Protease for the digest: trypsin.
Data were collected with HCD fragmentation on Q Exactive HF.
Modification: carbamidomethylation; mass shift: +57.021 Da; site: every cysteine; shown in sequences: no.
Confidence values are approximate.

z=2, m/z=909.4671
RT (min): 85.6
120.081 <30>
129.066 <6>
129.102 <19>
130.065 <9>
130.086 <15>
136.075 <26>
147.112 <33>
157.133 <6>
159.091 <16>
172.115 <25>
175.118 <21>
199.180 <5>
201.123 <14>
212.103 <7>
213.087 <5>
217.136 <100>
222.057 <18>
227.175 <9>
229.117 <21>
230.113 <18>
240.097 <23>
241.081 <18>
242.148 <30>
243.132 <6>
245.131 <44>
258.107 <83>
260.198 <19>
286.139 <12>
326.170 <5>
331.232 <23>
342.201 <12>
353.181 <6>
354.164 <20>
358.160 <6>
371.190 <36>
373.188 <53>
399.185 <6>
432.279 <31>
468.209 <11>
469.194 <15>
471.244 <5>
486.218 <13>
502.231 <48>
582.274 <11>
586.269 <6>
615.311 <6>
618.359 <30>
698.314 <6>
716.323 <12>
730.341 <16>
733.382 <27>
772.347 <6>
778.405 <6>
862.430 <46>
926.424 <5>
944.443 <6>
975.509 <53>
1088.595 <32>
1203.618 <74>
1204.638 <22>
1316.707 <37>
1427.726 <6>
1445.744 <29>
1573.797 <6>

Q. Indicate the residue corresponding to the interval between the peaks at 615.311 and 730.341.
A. A gap of 115.030 fits aspartate (D), residue mass 115.027.

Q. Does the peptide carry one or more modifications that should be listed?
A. None.

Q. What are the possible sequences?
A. MLQEIDILEDWTAIK (0.99)

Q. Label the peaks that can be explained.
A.
y1-H2O	129.10
y1-NH3	130.09
y1	147.11
Imm-W	159.09
int IL-CO	199.18
int ID-CO	201.12
a2	217.14
int IL	227.18
int ID	229.12
int QE-CO	230.11
int QE-H2O	240.10
int LQ	242.15
int EI	243.13
b2	245.13
int QE	258.11
y2	260.20
y3	331.23
int IDI	342.20
int LQE-H2O	353.18
int EID	358.16
int LQE	371.19
b3	373.19
y4	432.28
int EIDI	471.24
int QEID	486.22
b4	502.23
b5	615.31
y5	618.36
b6	730.34
y6	733.38
y13-H2O(2+)	778.41
y7	862.43
y8	975.51
y9	1088.60
y10	1203.62
y11	1316.71
y12-H2O	1427.73
y12	1445.74
y13	1573.80

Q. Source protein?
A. Breast cancer metastasis-suppressor 1 homolog (Brms1, Q99N20), residues 216 to 230 (shared; other genes: 1).

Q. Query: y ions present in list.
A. y1, y2, y3, y4, y5, y6, y7, y8, y9, y10, y11, y12 and y13.

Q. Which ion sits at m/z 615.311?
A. Ion: b5. m/z: 615.311. Corresponds to the first 5 residues (MLQEI), charge 1+.

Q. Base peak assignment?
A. That's a2 at m/z 217.136, in other words the first 2 residues (ML), charge 1+, minus CO.